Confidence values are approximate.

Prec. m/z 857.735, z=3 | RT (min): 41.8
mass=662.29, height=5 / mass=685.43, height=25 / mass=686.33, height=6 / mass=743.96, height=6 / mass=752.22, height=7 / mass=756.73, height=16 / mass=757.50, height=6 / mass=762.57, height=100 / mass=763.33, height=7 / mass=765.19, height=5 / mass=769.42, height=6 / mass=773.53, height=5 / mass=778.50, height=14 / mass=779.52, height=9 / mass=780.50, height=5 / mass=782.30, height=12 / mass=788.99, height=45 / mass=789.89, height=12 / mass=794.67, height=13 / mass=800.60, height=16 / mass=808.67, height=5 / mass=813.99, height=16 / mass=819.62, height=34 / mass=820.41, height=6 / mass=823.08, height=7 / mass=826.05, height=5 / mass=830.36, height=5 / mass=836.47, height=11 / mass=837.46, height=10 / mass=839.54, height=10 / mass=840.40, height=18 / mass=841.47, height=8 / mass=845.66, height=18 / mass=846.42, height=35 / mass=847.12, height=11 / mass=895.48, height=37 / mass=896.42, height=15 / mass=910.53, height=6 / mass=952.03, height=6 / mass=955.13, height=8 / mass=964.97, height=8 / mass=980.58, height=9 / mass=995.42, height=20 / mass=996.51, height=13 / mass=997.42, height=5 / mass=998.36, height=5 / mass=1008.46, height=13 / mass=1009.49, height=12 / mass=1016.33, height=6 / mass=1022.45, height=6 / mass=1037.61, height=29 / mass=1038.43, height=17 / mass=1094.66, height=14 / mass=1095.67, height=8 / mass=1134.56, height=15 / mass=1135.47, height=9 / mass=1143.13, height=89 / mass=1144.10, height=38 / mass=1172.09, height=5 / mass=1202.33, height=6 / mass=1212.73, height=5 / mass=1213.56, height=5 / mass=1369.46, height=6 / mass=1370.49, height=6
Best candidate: N[Deamidated]GNPNGGGLPHWPEYDQKEGYLK - uncertain, 60% or NGNPN[Deamidated]GGGLPHWPEYDQKEGYLK - outside chance, 20% or NGN[Deamidated]PNGGGLPHWPEYDQKEGYLK - outside chance, 10%
Positional isomers that this scan does not fully resolve.
Species: Mus musculus
Peaks accounted for, assuming the first:
- 685.43: y11^2
- 778.50: y12^2
- 847.12: y13^2
- 895.48: y14^2
- 952.03: y15^2
- 1094.66: y19^2
- 1143.13: y20^2
- 762.57: y20^3
- 800.60: y21^3
- 819.62: y22^3
- 782.30: b9
- 1016.33: b11
- 980.58: y8 or y16^2
- 1037.61: y18^2 or b19-H2O^2

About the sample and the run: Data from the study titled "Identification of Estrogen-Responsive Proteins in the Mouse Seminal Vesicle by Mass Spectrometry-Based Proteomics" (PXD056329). This one is from Mus musculus. Sample details: strain: CD-1; material: seminal vesicle; health: orchidectomized; treatment: vehicle (corn oil); time: 5 days daily injection, 24 h after last dose. The proteins underwent trypsin digestion. Measured on LTQ Orbitrap Velos. Fragment masses are of low resolution, good to about 0.5 m/z.